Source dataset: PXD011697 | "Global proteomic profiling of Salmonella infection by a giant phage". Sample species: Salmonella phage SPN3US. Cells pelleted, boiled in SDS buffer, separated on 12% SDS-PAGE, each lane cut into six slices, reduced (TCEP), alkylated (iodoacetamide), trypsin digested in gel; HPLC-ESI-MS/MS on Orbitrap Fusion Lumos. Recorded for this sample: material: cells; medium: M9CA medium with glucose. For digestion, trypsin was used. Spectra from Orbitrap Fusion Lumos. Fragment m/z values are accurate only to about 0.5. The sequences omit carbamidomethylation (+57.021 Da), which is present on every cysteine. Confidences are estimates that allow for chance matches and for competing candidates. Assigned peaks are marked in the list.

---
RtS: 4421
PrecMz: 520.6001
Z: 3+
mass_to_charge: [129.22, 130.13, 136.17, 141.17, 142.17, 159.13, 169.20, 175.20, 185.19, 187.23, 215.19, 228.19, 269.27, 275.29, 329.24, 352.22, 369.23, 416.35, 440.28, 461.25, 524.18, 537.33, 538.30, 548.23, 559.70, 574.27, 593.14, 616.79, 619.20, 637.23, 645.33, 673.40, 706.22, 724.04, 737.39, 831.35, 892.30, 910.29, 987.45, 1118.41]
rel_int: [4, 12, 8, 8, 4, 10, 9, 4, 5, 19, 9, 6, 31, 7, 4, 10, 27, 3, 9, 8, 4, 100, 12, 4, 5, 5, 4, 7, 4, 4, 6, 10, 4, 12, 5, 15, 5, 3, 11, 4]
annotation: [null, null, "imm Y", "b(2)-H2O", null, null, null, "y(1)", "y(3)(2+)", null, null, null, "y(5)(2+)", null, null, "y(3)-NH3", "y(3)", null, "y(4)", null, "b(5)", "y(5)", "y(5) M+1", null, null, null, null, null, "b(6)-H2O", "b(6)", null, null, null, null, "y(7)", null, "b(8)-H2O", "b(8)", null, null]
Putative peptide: ASYSDLWSIPAPPR, 99%
Modifications: none
Theoretical neutral mass: 1558.7780 Da
Precursor error: +0.3 ppm
Intensity explained: 57%
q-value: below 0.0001
Protein match: Uncharacterized protein (SPN3US_0060, G5DEF3)
Position in protein: 31-44
Organism: Salmonella phage
Neutral mass: 1558.778 Da
Residues whose order the peaks leave open: A1-D5